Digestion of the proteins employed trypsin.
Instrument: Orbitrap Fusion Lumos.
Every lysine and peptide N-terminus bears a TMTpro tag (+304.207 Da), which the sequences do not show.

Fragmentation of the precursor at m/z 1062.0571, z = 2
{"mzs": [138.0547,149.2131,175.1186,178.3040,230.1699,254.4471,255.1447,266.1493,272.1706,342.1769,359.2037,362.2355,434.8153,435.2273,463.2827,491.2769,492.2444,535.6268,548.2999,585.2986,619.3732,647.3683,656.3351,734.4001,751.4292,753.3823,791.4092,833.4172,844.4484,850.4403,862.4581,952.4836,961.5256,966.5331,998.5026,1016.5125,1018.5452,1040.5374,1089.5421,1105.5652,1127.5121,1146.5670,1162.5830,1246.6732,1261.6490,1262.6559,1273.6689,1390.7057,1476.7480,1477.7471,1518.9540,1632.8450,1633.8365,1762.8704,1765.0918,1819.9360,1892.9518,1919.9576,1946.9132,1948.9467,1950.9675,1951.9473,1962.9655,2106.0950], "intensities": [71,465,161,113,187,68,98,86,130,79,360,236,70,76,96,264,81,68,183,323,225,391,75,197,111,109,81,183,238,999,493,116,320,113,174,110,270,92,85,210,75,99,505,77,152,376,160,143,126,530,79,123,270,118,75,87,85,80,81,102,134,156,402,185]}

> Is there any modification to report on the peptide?
No, none to report.

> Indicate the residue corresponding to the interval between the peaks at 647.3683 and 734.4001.
The match is serine (S): gap 87.0318, residue mass 87.0320.

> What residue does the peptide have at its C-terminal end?
Arginine, symbol R.

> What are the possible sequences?
1) GEGVSQVGPGTPPAPESPR (confidence 99%)

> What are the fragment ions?
850.44: y8, 1162.58: y12, 862.46: b6, 647.37: b4, 359.20: y3, 585.30: y5, 961.53: b7, 1018.55: b8, 491.28: b2, 844.45: b6-H2O, 362.24: b1, 619.37: a4, 1105.57: y11, 734.40: b5, 548.30: b3, 833.42: y8-NH3, 175.12: y1, 1273.67: b11, 1261.65: y13, 272.17: y2, 1476.75: y15, 1632.85: y17, 753.38: y7, 255.14: y2-NH3, 463.28: a2, 266.15: internal-PPA, 492.24: internal-PPAPE, 342.18: y3-NH3, 656.34: y6

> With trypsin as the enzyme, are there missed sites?
Missed cleavages: none.

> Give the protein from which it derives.
182 kDa tankyrase-1-binding protein (Tnks1bp1, P58871), residues 523 to 541.